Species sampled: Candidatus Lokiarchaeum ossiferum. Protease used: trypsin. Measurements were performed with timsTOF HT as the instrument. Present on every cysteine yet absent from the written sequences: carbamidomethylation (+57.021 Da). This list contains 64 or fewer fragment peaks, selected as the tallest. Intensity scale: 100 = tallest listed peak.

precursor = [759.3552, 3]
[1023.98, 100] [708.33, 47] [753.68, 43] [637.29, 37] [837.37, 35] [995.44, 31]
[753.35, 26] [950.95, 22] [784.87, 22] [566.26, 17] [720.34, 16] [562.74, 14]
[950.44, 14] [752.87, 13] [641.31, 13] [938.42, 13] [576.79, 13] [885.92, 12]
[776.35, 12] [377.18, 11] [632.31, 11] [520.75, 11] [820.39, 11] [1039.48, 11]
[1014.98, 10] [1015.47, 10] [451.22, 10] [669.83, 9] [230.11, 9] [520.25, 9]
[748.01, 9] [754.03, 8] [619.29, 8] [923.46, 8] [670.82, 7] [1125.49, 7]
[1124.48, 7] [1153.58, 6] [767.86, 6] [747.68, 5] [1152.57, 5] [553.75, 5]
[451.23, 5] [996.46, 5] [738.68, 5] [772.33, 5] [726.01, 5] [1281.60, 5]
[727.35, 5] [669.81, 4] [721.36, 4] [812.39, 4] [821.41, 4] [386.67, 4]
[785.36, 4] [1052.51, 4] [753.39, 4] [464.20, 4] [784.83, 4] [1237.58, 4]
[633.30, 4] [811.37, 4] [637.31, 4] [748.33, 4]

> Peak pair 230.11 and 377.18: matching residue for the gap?
The two peaks differ by 147.07; this matches phenylalanine (F), residue mass 147.07.

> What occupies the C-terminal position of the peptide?
Arginine, symbol R.

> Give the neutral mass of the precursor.
It is 2275.044 Da, since (m/z − 1.00728) × 3 gives that value.

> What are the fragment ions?
451.23 y3 | 566.26 y4 | 637.29 y5 | 708.33 y6 | 837.37 y7 | 938.42 y8 | 995.44 y9 | 1124.48 y10 | 562.74 y10^2 | 1237.58 y11 | 619.29 y11^2 | 752.87 y14^2 | 821.41 y15^2 | 885.92 y16^2 | 950.44 y17^2 | 1023.98 y18^2 | 230.11 b2 | 377.18 b3 | 772.33 b6 | 386.67 b6^2 | 1039.48 b9 | 520.25 b9^2 | 1152.57 b10 | 576.79 b10^2 | 1281.60 b11 | 641.31 b11^2 | 669.83 b12^2 | 720.34 b13^2 | 784.87 b14^2 | 820.39 b15^2 | 553.75 y10-H2O^2 | 812.39 y15-H2O^2 | 1014.98 y18-H2O^2 | 1015.47 y18-NH3^2 | 632.31 b11-H2O^2 | 776.35 b14-NH3^2 | 811.37 b15-H2O^2 | 753.35 parent-H2O^3 | 753.68 parent-NH3^3 | 520.75 b9^2 iso1 | 950.95 y17^2 iso1 | 1125.49 y10 iso1 | 1153.58 b10 iso1

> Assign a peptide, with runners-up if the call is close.
TQFEEHPGILEGTEAADFER 99%

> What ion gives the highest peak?
The peak at m/z 1023.98 comes from y18^2, that is, the last 18 residues (FEEHPGILEGTEAADFER), charge 2+.

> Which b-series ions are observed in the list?
b2, b3, b6, b9, b10, b11, b12, b13, b14 and b15.

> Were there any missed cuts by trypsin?
The peptide contains none.

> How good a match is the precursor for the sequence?
The m/z should be 759.3537 in theory, so the error is +2.0 ppm.